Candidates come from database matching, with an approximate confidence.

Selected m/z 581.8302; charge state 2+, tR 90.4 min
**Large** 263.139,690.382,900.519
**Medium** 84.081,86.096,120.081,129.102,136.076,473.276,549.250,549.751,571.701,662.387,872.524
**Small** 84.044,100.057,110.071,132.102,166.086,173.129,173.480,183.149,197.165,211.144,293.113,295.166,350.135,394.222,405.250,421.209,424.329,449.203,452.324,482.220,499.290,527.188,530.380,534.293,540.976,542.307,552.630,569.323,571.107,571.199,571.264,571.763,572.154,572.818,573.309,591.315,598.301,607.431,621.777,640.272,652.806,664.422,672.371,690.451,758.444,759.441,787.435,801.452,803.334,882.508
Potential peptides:
1) KLYEGVPLPF [99%]
PTMs: none
Monoisotopic mass: 1161.6434 Da
Mass error: +2.1 ppm
Cleavages seen: 7 of 9
Source protein: DNA polymerase alpha subunit B (POLA2, Q14181)
Position in protein: 318-327
Neutral mass: 1161.646 Da
Ions assigned: 263.139: y2, 900.519: b8, 690.382: b6, 473.276: y4, 136.076: immonium Y, 84.081: immonium K-17, 86.096: immonium L/I, 120.081: immonium F, 872.524: a8, 662.387: a6, 499.290: b9(2+), 672.371: b6-18, 350.135: YEG internal, 787.435: b7, 183.149: PL-28 internal, 449.203: YEGV internal, 405.250: b3, 534.293: b4, 759.441: a7, 211.144: PL internal, 293.113: YE internal, 882.508: b8-18, 591.315: b5, 394.222: b7(2+), 84.044: immonium E-18, 166.086: y1

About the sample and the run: This one is from Homo sapiens. Sample details: run type: fraction series; strain: SK-N-MC expressing HLA-A*02:01; material: cells; health: Ewing sarcoma; treatment: interferon gamma; dose: 100 IU/mL; time: 24 h; extract: HLA class I peptides (bb7.2 immunoprecipitation); fraction: 4. No protease was added before measurement. Fragmentation was carried out by HCD, with Orbitrap Fusion as the instrument.